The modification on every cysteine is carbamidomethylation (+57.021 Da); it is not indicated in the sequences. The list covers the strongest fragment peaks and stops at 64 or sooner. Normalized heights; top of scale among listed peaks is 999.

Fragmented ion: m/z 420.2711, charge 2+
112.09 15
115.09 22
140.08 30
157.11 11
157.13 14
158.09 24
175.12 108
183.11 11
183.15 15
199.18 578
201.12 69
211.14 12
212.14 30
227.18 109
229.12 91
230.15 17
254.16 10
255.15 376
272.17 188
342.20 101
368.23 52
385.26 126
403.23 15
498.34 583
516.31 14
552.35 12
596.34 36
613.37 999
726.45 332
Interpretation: ILDILPR
Confidence in the match: firm
Also possible: none
Mods: none; Calculated mass: 838.5276 Da; Precursor error: +0.0 ppm; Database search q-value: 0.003; Order taken from the database: none
Peak assignments: y5 (613.37); y4 (498.34); a2 (199.18); y2-NH3 (255.15); y6 (726.45); y2 (272.17); y3 (385.26); b2 (227.18); y1 (175.12); b3 (342.20); internal LD (229.12); internal LD-CO (201.12); y3-NH3 (368.23); y5-NH3 (596.34); y1-NH3 (158.09); imm R-NH3 (112.09); internal LP-CO (183.15); internal LP (211.14); y1-H2O (157.11); y2-H2O (254.16)

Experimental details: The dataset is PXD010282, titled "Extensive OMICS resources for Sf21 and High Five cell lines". Species listed for the study: Spodoptera frugiperda and Trichoplusia ni. Recorded for this sample: strain: Sf21; material: cells; extract: tryptic peptides, high pH reversed-phase prefractionated; method: MaxQuant Andromeda peak list, HCD FTMS. Digestion of the proteins employed trypsin. Processing: isotope clusters collapsed and converted to charge 1; other peaks left as measured.